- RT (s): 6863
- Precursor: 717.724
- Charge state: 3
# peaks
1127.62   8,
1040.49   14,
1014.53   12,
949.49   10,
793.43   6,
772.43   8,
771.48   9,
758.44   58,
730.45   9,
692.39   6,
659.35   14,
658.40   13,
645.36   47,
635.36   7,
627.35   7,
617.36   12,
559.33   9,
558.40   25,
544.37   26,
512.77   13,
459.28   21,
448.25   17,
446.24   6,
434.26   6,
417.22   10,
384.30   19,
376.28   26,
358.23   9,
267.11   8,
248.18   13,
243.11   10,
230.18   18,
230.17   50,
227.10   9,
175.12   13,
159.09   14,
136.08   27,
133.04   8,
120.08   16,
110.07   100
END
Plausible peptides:
#1 (+229.16)-QTWIHEINQILENQR (99%)
Modifications: a TMT 6/10/11-plex tag on the N-terminus
Share of listed intensity explained: 62%
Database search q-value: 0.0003
From protein: Triple functional domain protein (TRIO, O75962)
Location: 2260-2274
Annotation: immonium H (110.07); b4 (758.44); whole tag (230.17); b3 (645.36); b2 (459.28); b5^2+ (448.25); y5 (659.35); immonium W (159.09); b6^2+ (512.77); y1 (175.12); y8 (1014.53); a3 (617.36); y3 (417.22); int NQ (243.11); b1 (358.23); a4 (730.45); int HE (267.11); y9 (1127.62); y6 (772.43); b3-H2O (627.35)

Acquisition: The sample derives from Homo sapiens. Conditions of this sample: run type: fraction series; material: cells; fraction: 6. Enzyme used for proteolysis: trypsin. Data were collected with HCD fragmentation on Q Exactive HF.